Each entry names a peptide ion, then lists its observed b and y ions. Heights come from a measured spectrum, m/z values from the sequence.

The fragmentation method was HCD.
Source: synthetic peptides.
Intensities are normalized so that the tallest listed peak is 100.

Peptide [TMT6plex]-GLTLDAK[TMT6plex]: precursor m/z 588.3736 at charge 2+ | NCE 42
287.192; 65 <b_1>
376.276; 34 <y_1>
400.276; 47 <b_2>
447.313; 100 <y_2>
501.323; 48 <b_3>
562.340; 22 <y_3>
614.407; 13 <b_4>
675.424; 11 <y_4>
729.434; 61 <b_5>
776.472; 13 <y_5>
800.472; 7 <b_6>
889.556; 2 <y_6>

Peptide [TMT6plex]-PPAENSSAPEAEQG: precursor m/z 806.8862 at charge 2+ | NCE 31
204.098; 21 <y_2>
333.140; 3 <y_3>
495.313; 3 <b_3>
624.355; 8 <b_4>
630.273; 31 <y_6>
701.310; 2 <y_7>
738.398; 7 <b_5>
825.430; 7 <b_6>
912.462; 27 <b_7>
983.500; 100 <b_8>
1209.595; 15 <b_10>
1280.632; 12 <b_11>
1409.675; 15 <b_12>

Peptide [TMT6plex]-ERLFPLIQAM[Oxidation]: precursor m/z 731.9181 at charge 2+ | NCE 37
166.053; 32 <y_1>
237.090; 25 <y_2>
359.213; 3 <b_1>
365.149; 3 <y_3>
436.763; 24 <b_5 2+>
478.233; 1 <y_4>
493.305; 62 <b_6 2+>
515.314; 8 <b_2>
549.847; 55 <b_7 2+>
613.877; 100 <b_8 2+>
628.398; 5 <b_3>
649.395; 24 <b_9 2+>
688.370; 2 <y_6>
775.466; 14 <b_4>
872.519; 3 <b_5>
985.603; 37 <b_6>
1098.687; 30 <b_7>
1226.746; 11 <b_8>
1297.783; 2 <b_9>

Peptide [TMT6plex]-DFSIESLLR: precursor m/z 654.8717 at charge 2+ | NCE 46
175.119; 100 <y_1>
288.203; 11 <y_2>
345.197; 55 <b_1>
401.287; 6 <y_3>
488.319; 29 <y_4>
492.266; 29 <b_2>
579.298; 84 <b_3>
617.362; 5 <y_5>
692.382; 38 <b_4>
730.446; 3 <y_6>
817.478; 6 <y_7>
821.424; 46 <b_5>
908.456; 23 <b_6>
964.546; 22 <y_8>
1021.540; 2 <b_7>

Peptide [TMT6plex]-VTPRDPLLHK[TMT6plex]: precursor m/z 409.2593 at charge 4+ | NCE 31
257.171; 77 <y_2 2+>
313.713; 12 <y_3 2+>
329.239; 9 <b_1>
342.224; 9 <b_4 2+>
370.255; 3 <y_4 2+>
376.276; 100 <y_1>
399.737; 89 <b_5 2+>
418.781; 24 <y_5 2+>
420.254; 2 <b_9 3+>
430.286; 11 <b_2>
448.264; 32 <b_6 2+>
476.295; 2 <y_6 2+>
504.806; 91 <b_7 2+>
513.335; 62 <y_2>
561.348; 76 <b_8 2+>
602.872; 1 <y_8 2+>
626.419; 10 <y_3>
629.877; 2 <b_9 2+>
653.396; 2 <y_9 2+>
683.440; 1 <b_4>
739.503; 1 <y_4>
1008.604; 5 <b_7>

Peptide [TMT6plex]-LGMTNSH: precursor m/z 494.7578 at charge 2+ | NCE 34
156.077; 100 <y_1>
243.109; 24 <y_2>
343.254; 10 <b_1>
357.152; 4 <y_3>
400.276; 7 <b_2>
458.199; 3 <y_4>
531.316; 18 <b_3>
632.364; 18 <b_4>
746.407; 51 <b_5>
833.439; 36 <b_6>

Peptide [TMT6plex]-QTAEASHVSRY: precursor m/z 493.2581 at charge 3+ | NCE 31
182.081; 17 <y_1>
331.174; 48 <y_5 2+>
358.229; 11 <b_1>
374.690; 18 <y_6 2+>
410.209; 19 <y_7 2+>
425.214; 49 <y_3>
459.276; 28 <b_2>
477.746; 23 <b_7 2+>
524.283; 100 <y_4>
530.314; 50 <b_3>
659.356; 95 <b_4>
661.342; 54 <y_5>
730.393; 52 <b_5>
748.374; 47 <y_6>
817.425; 75 <b_6>
819.411; 27 <y_7>
948.453; 8 <y_8>
1120.538; 8 <y_10>

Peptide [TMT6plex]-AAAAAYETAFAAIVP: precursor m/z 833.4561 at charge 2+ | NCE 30
215.139; 36 <y_2>
514.319; 27 <b_4>
585.356; 55 <b_5>
748.419; 36 <b_6>
877.462; 73 <b_7>
978.509; 55 <b_8>
1049.547; 100 <b_9>
1267.652; 36 <b_11>
1338.689; 36 <b_12>

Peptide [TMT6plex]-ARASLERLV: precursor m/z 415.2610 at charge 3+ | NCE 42
118.086; 28 <y_1>
229.158; 73 <b_2 2+>
231.170; 22 <y_2>
264.676; 19 <b_3 2+>
301.207; 65 <b_1>
308.192; 51 <b_4 2+>
364.734; 37 <b_5 2+>
387.271; 44 <y_3>
429.256; 100 <b_6 2+>
457.308; 1 <b_2>
472.288; 4 <y_8 2+>
507.306; 1 <b_7 2+>
516.314; 65 <y_4>
528.346; 2 <b_3>
615.378; 4 <b_4>
629.398; 26 <y_5>
716.430; 28 <y_6>
728.462; 3 <b_5>
787.467; 20 <y_7>
857.504; 13 <b_6>